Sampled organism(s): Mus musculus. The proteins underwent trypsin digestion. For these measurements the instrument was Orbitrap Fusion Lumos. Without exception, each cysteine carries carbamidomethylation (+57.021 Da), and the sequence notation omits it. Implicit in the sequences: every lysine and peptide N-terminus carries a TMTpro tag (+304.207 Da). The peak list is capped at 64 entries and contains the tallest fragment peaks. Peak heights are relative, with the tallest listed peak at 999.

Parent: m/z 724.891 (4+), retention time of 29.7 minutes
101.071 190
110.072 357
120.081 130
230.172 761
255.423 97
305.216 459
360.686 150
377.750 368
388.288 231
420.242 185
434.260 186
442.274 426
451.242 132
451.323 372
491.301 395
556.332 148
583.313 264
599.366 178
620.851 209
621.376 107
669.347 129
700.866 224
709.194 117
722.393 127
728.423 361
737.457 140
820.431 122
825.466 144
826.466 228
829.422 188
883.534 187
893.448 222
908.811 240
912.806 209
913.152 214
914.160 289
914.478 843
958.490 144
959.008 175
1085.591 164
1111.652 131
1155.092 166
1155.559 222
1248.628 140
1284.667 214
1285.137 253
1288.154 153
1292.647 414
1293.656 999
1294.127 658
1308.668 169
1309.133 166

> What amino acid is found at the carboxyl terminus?
K, that is, lysine.

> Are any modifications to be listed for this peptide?
No modification to report.

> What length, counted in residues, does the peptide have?
A total of 16 residues.

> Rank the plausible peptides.
EKDASTCQEQLDEFRK [0.99]

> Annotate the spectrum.
y1 (451.323); y3 2+ (377.750); y4 (883.534); y4 2+ (442.274); y6 (1111.652); y6 2+ (556.332); y13 2+ (958.490); b1 (434.260); b3 2+ (491.301); b6 2+ (620.851); b7 2+ (700.866); b9 2+ (829.422); b10 2+ (893.448); y3-NH3 (737.457); b9-H2O 2+ (820.431); imm(Q) (101.071); imm(F) (120.081); tag ion (305.216)

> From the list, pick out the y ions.
y1, y3, y4, y6 and y13.

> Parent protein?
Microtubule-actin cross-linking factor 1, isoforms 1/2/3/4 (Macf1, Q9QXZ0), residues 4281 to 4296.